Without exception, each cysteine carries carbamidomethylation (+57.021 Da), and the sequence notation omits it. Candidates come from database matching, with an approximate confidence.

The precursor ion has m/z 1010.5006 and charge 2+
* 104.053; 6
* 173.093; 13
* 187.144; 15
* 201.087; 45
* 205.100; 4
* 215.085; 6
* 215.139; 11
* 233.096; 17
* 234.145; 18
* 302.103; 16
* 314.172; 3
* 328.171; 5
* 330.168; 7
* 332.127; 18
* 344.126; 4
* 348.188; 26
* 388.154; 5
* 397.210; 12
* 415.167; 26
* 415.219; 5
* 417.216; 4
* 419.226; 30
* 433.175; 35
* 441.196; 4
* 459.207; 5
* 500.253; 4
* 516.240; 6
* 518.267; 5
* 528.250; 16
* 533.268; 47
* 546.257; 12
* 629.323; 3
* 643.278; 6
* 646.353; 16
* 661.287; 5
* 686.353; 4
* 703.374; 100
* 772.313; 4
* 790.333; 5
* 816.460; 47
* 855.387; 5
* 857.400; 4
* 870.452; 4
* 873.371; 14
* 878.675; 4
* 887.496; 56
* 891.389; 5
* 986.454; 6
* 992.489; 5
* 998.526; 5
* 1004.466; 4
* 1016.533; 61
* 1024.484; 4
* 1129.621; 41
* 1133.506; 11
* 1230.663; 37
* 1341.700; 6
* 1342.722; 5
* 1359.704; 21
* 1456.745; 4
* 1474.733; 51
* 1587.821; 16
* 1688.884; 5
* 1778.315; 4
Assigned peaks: 703.374 (y7), 1016.533 (y10), 887.496 (y9), 1474.733 (y14), 816.460 (y8), 533.268 (y5), 201.087 (b2), 1129.621 (y11), 1230.663 (y12), 433.175 (b4), 419.226 (y4), 348.188 (y3), 415.167 (b4-18), 1359.704 (y13), 332.127 (b3), 234.145 (y2), 233.096 (internal MT), 528.250 (b5-18), 646.353 (y6), 1587.821 (y15), 187.144 (internal TL-28), 873.371 (b8-18), 173.093 (a2), 546.257 (b5), 1133.506 (b10), 215.139 (internal TL), 330.168 (internal TLD), 104.053 (Imm-M), 1341.700 (y13-18), 516.240 (y5-17), 215.085 (internal MT-18), 986.454 (b9-18), 643.278 (b6-18), 518.267 (a5), 998.526 (y10-18), 790.333 (b7), 415.219 (internal TLEA), 661.287 (b6), 1688.884 (y16), 459.207 (internal TLDE), 891.389 (b8), 772.313 (b7-18), 500.253 (y10-17^2+), 1004.466 (b9), 1456.745 (y14-18), 205.100 (internal MT-28), 686.353 (y7-17), 314.172 (internal LEA), 629.323 (y6-17)
Candidates, best first:
1) AEMTLDETLEALGLNANSK (prob. 0.99)
Modifications: none; Theoretical neutral mass: 2018.9830 Da; Precursor mass error: +1.8 ppm; Share of listed intensity explained: 92%; Bond coverage: 16 of 18; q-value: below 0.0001; Order not fixed by the main ion series: A1-E2, S18-K19

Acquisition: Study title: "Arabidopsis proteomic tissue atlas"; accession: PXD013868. The sample under study is from Arabidopsis thaliana. Recorded for this sample: strain: Columbia-0; genotype: wild type. The sample was digested using trypsin. Which instrument and fragmentation? Q Exactive HF and HCD.